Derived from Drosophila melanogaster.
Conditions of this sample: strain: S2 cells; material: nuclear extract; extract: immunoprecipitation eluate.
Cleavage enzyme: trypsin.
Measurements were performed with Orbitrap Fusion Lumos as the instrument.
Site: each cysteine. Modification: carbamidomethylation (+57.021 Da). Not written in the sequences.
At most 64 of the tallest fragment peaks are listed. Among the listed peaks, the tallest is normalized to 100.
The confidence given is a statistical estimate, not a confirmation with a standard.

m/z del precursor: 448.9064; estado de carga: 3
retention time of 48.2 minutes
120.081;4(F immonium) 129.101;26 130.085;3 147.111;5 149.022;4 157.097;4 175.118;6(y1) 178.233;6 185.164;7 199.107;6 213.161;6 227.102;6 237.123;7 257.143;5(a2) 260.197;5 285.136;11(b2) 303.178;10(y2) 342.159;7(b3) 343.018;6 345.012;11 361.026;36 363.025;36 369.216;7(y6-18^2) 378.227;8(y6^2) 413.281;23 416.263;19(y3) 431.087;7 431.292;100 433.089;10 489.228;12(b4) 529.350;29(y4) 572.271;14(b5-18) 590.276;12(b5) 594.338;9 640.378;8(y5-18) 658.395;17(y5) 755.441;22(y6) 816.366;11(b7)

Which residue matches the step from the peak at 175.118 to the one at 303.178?
Gap 128.060: glutamine (Q), residue mass 128.059.

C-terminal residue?
Residue: arginine (R).

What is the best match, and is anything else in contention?
HFGFTPELIQR [0.99]

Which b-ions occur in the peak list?
b2, b3, b4, b5 and b7.

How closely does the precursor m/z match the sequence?
Compared with the calculated m/z (448.9068), the error amounts to -0.9 ppm.